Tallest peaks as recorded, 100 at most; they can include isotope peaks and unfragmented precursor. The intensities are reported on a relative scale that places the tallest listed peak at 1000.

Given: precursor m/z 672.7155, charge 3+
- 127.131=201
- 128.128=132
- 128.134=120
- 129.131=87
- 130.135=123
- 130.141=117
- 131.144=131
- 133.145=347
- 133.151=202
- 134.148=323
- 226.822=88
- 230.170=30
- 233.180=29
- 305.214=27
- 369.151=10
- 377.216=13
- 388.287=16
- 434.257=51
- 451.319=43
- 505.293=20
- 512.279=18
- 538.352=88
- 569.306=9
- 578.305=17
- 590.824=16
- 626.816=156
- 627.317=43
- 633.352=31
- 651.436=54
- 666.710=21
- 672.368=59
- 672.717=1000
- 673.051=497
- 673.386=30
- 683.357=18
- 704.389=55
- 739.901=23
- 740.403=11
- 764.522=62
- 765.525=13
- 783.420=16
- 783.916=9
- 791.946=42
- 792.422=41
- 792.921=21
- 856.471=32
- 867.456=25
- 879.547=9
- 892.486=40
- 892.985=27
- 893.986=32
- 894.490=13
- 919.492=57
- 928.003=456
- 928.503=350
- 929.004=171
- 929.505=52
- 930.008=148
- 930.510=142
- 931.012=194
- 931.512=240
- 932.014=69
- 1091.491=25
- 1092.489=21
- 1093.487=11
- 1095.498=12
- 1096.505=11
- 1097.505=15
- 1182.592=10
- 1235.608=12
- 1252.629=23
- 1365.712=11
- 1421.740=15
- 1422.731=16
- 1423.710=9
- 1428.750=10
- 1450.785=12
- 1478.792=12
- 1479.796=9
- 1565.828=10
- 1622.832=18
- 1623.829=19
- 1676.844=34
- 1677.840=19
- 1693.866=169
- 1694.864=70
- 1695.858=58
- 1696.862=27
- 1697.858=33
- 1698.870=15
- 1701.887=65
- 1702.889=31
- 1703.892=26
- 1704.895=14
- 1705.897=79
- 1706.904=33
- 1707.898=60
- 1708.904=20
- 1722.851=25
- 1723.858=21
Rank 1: (tmtpro)-EAQAYRNDLLSK(tmtpro)
Certainty: 99%
Theoretical neutral mass: 2015.1297 Da | Precursor error: -2.5 ppm | Intensity explained: 56% | Protein match: A rare lipoprotein A (rlpA, Q6MI39) | Measured neutral mass: 2015.125 Da | Order not shown by the fragments: none
Fragment assignments: 451.319: y1; 538.352: y2; 651.436: y3; 764.522: y4; 879.547: y5; 791.946: y11++; 434.257: b1; 505.293: b2; 633.352: b3; 704.389: b4; 867.456: b5; 512.279: b6++; 569.306: b7++; 1252.629: b8; 626.816: b8++; 1365.712: b9; 683.357: b9++; 1478.792: b10; 739.901: b10++; 1565.828: b11; 783.420: b11++; 1235.608: b8-NH3; 666.710: precursor-H2O+++; 672.717: precursor+++; 305.214: intact tag; 127.131: reporter ion; 128.128: reporter ion; 128.134: reporter ion; 129.131: reporter ion; 130.135: reporter ion; 130.141: reporter ion; 131.144: reporter ion; 133.145: reporter ion; 133.151: reporter ion; 134.148: reporter ion; 627.317: b8++ iso1; 673.051: precursor+++ iso1; 673.386: precursor+++ iso2; 740.403: b10++ iso1; 765.525: y4 iso1; 783.916: b11++ iso1; 1479.796: b10 iso1

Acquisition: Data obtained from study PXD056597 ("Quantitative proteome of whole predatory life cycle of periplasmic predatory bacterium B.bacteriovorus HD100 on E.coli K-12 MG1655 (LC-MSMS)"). Sample: Bdellovibrio bacteriovorus HD100. Sample details: strain: HD100 and K-12 MG1655; material: cell pellet; genotype: wild type; medium: Ca/HEPES buffer. Digestion: trypsin. Instrument | Orbitrap Fusion Lumos.